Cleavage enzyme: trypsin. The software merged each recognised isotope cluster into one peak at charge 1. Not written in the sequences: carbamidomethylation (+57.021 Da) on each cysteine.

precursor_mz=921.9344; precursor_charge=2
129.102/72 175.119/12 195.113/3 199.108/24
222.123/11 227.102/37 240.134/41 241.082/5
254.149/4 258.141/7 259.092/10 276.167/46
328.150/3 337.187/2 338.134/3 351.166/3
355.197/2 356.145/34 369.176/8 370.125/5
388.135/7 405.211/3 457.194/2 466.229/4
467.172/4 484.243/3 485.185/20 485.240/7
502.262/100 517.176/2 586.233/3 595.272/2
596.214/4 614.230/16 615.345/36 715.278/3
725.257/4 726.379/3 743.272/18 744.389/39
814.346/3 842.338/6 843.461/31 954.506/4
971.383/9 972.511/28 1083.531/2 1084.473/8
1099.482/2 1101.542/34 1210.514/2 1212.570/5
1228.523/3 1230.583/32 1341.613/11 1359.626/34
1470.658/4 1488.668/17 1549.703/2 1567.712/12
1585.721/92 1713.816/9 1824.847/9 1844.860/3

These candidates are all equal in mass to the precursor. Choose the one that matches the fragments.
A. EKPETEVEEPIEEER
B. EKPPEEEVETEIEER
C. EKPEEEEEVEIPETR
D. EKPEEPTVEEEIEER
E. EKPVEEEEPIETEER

Answer: C
b and y ions matched: 8 for A, 6 for B, 19 for C, 9 for D and 6 for E.

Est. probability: 0.99
Fragment assignments:
175.12,y1
199.11,PE-CO internal
227.10,PE internal
240.13,b2-H2O
241.08,EE-H2O internal
259.09,EE internal
276.17,y2
328.15,PET internal
337.19,b3-H2O
338.13,PEE-H2O internal
355.20,b3
356.15,PEE internal
370.13,EEE-H2O internal
388.14,EEE internal
405.21,y3
466.23,b4-H2O
484.24,b4
485.19,PEEE internal
485.24,y4-NH3
502.26,y4
517.18,EEEE internal
595.27,b5-H2O
614.23,PEEEE internal
615.35,y5
726.38,y6-H2O
743.27,PEEEEE internal
744.39,y6
843.46,y7
1083.53,y9-H2O
1099.48,b9
1101.54,y9
1210.51,b10-H2O
1212.57,y10-H2O
1228.52,b10
1230.58,y10
1341.61,b11
1359.63,y11
1470.66,y12-H2O
1488.67,y12
1549.70,b13-H2O
1567.71,b13
1585.72,y13
1713.82,y14